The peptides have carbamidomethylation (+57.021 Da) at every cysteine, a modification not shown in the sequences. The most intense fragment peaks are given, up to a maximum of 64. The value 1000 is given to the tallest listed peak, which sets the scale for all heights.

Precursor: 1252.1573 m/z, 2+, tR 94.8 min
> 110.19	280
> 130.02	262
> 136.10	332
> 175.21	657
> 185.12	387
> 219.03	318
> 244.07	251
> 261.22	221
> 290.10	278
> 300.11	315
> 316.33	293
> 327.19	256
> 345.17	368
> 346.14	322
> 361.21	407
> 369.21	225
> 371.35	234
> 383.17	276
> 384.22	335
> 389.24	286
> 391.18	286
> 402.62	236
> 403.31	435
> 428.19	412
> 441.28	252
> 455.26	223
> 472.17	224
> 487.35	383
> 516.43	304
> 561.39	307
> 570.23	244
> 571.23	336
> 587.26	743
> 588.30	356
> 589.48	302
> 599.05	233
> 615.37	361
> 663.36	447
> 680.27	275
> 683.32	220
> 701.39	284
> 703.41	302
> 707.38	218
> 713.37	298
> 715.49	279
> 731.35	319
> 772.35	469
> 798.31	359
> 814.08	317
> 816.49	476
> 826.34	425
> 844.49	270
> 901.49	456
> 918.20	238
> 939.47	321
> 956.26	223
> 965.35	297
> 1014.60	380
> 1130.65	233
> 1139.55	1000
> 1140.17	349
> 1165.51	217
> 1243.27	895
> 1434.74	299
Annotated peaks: Imm-H at 110.19 | Imm-Y at 136.10 | y1 at 175.21 | b3-H2O at 345.17 | y5 at 487.35 | y13-H2O++ at 599.05 | y6 at 615.37 | b6-NH3 at 663.36 | b6 at 680.27 | b7-NH3 at 826.34 | b8-NH3 at 939.47 | b8 at 956.26 | y11 at 1014.60 | y22-H2O++ at 1130.65 | y22++ at 1139.55 | precursor-H2O++ at 1243.27 | y15 at 1434.74
Peptide matches:
* QPHGPYYLLGYSLGGTLAQGIAAR, 90%
Formula: C115H175N31O32
Bonds covered: 8 of 23
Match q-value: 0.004
Observed mass: 2502.300 Da
Stretches of unproven order: Q1-P2, H3-Y6, Y7-L8, G10-L13, G14-A18, G20-A23

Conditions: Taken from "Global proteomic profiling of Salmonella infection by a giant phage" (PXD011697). Recorded for this sample: organism: Salmonella enterica serovar Typhimurium; material: cells; medium: M9CA medium with glucose. Enzyme: trypsin. Measured on Orbitrap Fusion Lumos. Fragment tolerance: 0.5 m/z.